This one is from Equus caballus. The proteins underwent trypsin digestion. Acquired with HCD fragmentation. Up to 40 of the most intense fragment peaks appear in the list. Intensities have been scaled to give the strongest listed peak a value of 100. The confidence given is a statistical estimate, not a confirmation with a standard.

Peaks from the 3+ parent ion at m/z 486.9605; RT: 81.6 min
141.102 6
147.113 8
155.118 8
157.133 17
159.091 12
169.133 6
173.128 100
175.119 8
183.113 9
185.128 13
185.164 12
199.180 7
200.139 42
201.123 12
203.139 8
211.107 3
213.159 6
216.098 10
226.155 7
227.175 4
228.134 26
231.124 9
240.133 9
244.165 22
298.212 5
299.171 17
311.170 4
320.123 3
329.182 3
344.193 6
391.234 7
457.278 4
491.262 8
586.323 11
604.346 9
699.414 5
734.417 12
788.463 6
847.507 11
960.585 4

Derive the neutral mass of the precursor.
Applying (m/z − 1.00728) × 3 yields 1457.860 Da.

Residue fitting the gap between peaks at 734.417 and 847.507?
gap=113.090; residue=leucine or isoleucine (L/I); residue mass=113.084

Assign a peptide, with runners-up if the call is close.
- SINIAILSQKFPK (99%)

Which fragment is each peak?
y1 +K: 147.113
y2 +P: 244.165
y3 +F: 391.234
y6 +SQK: 734.417
y7 +L: 847.507
y8 +I: 960.585
b2 +SI: 201.123
y2-H2O: 226.155
b2-H2O: 183.113
a2: 173.128
internal-IAI: 298.212
internal-NIA: 299.171
internal-LSQ-H2O: 311.170
internal-LSQ: 329.182
internal-SQK: 344.193
internal-LSQK: 457.278
internal-SQKF: 491.262